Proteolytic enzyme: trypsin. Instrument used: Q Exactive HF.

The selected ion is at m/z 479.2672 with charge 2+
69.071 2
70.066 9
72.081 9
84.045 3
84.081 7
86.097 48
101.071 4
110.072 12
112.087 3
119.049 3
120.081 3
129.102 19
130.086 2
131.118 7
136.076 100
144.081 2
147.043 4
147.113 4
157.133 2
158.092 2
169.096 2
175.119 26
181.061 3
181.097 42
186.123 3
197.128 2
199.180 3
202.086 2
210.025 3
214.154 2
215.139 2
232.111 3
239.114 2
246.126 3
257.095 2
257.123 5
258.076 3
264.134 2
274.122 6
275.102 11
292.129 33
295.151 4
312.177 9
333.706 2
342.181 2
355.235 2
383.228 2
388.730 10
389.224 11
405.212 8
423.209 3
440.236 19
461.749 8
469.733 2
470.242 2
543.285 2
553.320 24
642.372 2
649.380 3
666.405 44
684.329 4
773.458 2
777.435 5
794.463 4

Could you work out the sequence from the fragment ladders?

Precursor m/z 479.2672 at 2+ works out to 956.520 Da neutral mass.

Start at 19.018 (water plus a proton) and follow the y series from the C-terminus:
y1 175.119: +156.101 = R
y2 312.177: +137.058 = H
y3 440.236: +128.059 = Q
y4 553.320: +113.084 = L/I
y5 666.405: +113.085 = L/I
y6 794.463: +128.058 = Q
End of the y ladder to MH+: 163.06 = Y

b series, reading in from the N-terminus, initial value a proton (1.007):
b2 292.129: +291.122 = possibly Q + Y (order not shown)
b3 405.212: +113.083 = L/I

The matching peptide is YQLIQHR; 956.519 Da is its calculated mass. The ladders do not distinguish L from I.

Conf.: 99%
Assigned peaks: [(84.045, "immonium Q-NH3"), (86.097, "immonium L/I"), (101.071, "immonium Q"), (110.072, "immonium H"), (112.087, "immonium R-NH3"), (136.076, "immonium Y"), (158.092, "y1-NH3"), (175.119, "y1"), (264.134, "a2"), (274.122, "b2-H2O"), (275.102, "b2-NH3"), (292.129, "b2"), (295.151, "y2-NH3"), (312.177, "y2"), (333.706, "y5 2+"), (355.235, "internal QLI"), (389.224, "y6-NH3 2+"), (405.212, "b3"), (423.209, "y3-NH3"), (440.236, "y3"), (553.320, "y4"), (649.380, "y5-NH3"), (666.405, "y5"), (777.435, "y6-NH3"), (794.463, "y6")]